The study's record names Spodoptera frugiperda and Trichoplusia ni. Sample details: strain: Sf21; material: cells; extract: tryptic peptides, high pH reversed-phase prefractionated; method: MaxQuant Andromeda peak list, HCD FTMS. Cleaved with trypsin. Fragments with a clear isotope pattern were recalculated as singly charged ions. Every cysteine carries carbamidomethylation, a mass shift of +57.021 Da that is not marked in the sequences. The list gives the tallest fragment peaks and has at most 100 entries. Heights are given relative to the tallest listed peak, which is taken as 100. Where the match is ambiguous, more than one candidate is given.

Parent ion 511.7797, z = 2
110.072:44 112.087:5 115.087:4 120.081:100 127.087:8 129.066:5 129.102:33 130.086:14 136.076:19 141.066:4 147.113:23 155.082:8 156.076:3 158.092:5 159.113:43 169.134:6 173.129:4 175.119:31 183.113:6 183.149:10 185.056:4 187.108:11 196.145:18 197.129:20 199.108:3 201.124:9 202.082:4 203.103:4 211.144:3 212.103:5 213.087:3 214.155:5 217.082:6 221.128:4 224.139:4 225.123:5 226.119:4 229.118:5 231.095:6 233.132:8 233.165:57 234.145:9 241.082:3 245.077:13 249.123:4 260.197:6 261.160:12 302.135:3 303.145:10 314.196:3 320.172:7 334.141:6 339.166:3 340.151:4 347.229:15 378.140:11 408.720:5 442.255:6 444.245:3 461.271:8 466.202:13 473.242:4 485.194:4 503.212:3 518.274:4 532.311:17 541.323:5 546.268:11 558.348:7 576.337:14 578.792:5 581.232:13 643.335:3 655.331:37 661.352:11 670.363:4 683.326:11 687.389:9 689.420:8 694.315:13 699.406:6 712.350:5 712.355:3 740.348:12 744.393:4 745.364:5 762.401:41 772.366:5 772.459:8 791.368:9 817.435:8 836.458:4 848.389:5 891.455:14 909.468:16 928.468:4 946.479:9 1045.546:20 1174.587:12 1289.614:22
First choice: IFTEANSLK
Est. probability: 0.99
Formula: C46H75N11O15 | Precursor mass error: +0.4 ppm | Explained intensity: 35% | Backbone bonds with an ion: 8 of 8 | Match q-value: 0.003 | Order not shown by the fragments: none
Assigned peaks: 120.081 is immonium F, 129.102 is y1-H2O, 130.086 is y1-NH3, 147.113 is y1, 233.165 is a2, 260.197 is y2, 261.160 is b2, 302.135 is int. TEA, 347.229 is y3, 444.245 is y4-NH3, 461.271 is y4, 473.242 is b4-H2O, 532.311 is y5, 661.352 is y6, 744.393 is y7-H2O, 762.401 is y7, 891.455 is y8-H2O, 909.468 is y8